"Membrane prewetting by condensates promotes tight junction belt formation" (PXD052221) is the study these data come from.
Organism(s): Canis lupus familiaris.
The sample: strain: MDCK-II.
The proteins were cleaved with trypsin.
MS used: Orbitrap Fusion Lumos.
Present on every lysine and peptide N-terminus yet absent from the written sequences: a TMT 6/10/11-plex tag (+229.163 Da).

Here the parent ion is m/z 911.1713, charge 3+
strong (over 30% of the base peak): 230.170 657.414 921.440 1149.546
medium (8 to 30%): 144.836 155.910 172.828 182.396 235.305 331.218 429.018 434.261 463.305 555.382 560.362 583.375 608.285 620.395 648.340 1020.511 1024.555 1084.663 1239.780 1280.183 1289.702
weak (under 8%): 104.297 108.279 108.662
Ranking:
- TTSEGSEVEITEPQKPPSK: very strong, 99%
Mods: only the fixed ones; Molecular formula: C110[13C]12H202N25[15N]3O41; Calculated monoisotopic mass: 2730.4896 Da; Precursor mass error: +0.9 ppm; Explained intensity: 68%; Organism: Canis lupus; Observed mass: 2730.492 Da; Order not shown by the fragments: T2-E4, G5-E7, I10-E12, P13-K15, S18-K19
Peaks accounted for:
463.305 y(2)
560.362 y(3)
657.414 y(4)
1239.780 y(7)
620.395 y(7)++
331.218 b(1)
648.340 b(4)
921.440 b(7)
1020.511 b(8)
1149.546 b(9)
583.375 internal-PQK
230.170 whole tag